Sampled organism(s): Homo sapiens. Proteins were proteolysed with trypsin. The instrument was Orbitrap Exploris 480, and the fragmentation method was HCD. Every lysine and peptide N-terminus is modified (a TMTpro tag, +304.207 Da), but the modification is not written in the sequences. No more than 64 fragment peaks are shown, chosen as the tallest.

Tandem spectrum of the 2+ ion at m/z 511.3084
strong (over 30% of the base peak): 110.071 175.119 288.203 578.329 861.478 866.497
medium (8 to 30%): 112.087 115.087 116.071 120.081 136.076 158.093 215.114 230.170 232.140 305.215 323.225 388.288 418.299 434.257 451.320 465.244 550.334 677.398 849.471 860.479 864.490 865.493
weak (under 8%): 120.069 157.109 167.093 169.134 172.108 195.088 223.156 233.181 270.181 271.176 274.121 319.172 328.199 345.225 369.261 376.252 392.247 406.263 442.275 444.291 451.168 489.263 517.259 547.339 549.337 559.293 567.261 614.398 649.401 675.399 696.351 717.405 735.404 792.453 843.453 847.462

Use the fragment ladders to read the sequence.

A neutral mass of 1020.602 Da follows from the precursor at m/z 511.3084 with charge 2+.

The y ions, taken from the C-terminus, build up from water plus a proton (19.018):
y1 175.119: +156.101 = R
y2 232.140: +57.021 = G
y3 345.225: +113.085 = L/I
y4 444.291: +99.066 = V
y6 614.398: +170.107 = a gap that may be A + V, or G + L/I (this step gives no order)
Taking the last y ion from MH+ leaves 407.21 = C with the terminal +304.21

b fragments, read from the N-terminus, starting with one proton (1.007):
b2 465.244: +464.237 = a gap that may be C + G, after taking off the terminal +304.21 (this step gives no order)
b3 578.329: +113.085 = L/I
b4 677.398: +99.069 = V
Subtract the last b ion from the whole peptide (MH+, less water): 326.20 = an unread stretch

From b 465.244, y 614.398 and the neutral mass: 57.03 = G

The matched peptide is CGLVIGR, calculated mass 1020.607 Da. The steps do not tell L from I, so the letters chosen there are not shown by the ladders.

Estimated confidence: very high, 99%
Interpreted peaks: 112.09 (immonium R-NH3); 157.11 (y1-H2O); 158.09 (y1-NH3); 175.12 (y1); 215.11 (y2-NH3); 232.14 (y2); 270.18 (internal GLV); 305.22 (intact tag); 328.20 (y3-NH3); 345.23 (y3); 444.29 (y4); 465.24 (b2); 550.33 (a3); 578.33 (b3); 614.40 (y6); 649.40 (a4); 677.40 (b4)